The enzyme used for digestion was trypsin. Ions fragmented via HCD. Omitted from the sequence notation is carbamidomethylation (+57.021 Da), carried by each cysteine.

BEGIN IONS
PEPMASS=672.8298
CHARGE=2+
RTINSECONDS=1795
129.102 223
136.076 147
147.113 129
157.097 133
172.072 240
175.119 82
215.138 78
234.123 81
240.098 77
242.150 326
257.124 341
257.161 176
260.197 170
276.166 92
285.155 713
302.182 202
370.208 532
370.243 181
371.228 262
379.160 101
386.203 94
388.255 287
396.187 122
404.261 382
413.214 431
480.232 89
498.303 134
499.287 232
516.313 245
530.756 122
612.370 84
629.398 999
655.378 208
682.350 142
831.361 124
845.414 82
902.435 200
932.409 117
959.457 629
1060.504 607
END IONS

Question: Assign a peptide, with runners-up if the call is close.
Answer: [+43.0058]-GALTGGYYDTRK
Reliability: very high, 99%
Other contenders: n/a

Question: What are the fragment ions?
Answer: 129.10 = y1-H2O | 136.08 = imm. Y | 147.11 = y1 | 172.07 = b2 | 257.16 = a3 | 285.16 = b3 | 379.16 = internal TGGY | 386.20 = b4 | 404.26 = y3 | 480.23 = y8²⁺ | 530.76 = y9²⁺ | 682.35 = y5 | 845.41 = y6 | 902.44 = y7 | 959.46 = y8 | 1060.50 = y9

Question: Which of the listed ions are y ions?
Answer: y1, y3, y5, y6, y7, y8 and y9.

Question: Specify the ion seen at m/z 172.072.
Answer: mz=172.072; ion=b2; description=the first 2 residues (GA), charge 1+

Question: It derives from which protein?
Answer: Structural maintenance of chromosomes protein 3 (SMC3, Q9UQE7), residues 662 to 673.

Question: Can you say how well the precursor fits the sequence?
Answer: A theoretical m/z of 672.8308 puts the error at -1.4 ppm.